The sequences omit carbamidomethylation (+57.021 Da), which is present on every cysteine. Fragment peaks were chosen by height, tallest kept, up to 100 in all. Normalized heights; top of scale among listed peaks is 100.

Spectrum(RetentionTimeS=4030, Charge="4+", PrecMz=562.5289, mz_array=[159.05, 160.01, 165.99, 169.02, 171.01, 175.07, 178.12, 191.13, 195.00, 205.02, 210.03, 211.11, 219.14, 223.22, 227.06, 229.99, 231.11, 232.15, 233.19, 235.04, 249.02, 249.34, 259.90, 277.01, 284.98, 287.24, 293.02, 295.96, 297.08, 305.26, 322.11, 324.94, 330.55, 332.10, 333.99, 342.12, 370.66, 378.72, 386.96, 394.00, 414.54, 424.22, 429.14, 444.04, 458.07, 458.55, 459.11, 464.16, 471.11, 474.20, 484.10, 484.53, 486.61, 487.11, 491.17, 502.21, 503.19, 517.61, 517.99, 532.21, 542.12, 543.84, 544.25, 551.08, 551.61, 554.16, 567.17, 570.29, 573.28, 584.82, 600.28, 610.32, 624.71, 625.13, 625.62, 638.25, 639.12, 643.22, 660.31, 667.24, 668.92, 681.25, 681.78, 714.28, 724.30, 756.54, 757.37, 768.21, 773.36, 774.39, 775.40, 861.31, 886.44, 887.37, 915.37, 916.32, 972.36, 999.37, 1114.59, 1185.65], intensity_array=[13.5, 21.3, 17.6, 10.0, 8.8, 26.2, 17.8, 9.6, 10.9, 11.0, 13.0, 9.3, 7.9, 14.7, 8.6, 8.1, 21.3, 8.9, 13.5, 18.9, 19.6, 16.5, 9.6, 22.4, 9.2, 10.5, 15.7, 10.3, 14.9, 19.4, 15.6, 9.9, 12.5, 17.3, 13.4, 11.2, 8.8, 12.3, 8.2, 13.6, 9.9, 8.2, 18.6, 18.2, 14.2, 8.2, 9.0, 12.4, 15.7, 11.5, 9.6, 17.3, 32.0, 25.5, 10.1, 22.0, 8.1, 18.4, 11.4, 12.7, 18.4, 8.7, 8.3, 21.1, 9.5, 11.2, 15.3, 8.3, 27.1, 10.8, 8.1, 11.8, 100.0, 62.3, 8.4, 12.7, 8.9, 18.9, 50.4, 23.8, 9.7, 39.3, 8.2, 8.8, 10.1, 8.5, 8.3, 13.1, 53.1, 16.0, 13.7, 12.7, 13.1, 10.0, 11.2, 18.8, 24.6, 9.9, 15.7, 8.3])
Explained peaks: 175.07 = y1; 322.11 = y2; 573.28 = y4; 660.31 = y5; 773.36 = y6; 886.44 = y7; 1114.59 = y9; 1185.65 = y10; 277.01 = b2; 915.37 = b7; 567.17 = b9 2+; 624.71 = b10 2+; 681.25 = b11 2+; 774.39 = y6 13C
Candidates, best first:
  FETDREHFADLLLSNHFR	high
Modified residues: none; Elemental formula: C101H147N29O30; Monoisotopic mass: 2246.0869 Da; Explained intensity: 26%; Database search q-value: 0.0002

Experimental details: The protease here was trypsin. MS/MS fragmentation: HCD. Fragment masses are of low resolution, good to about 0.5 m/z.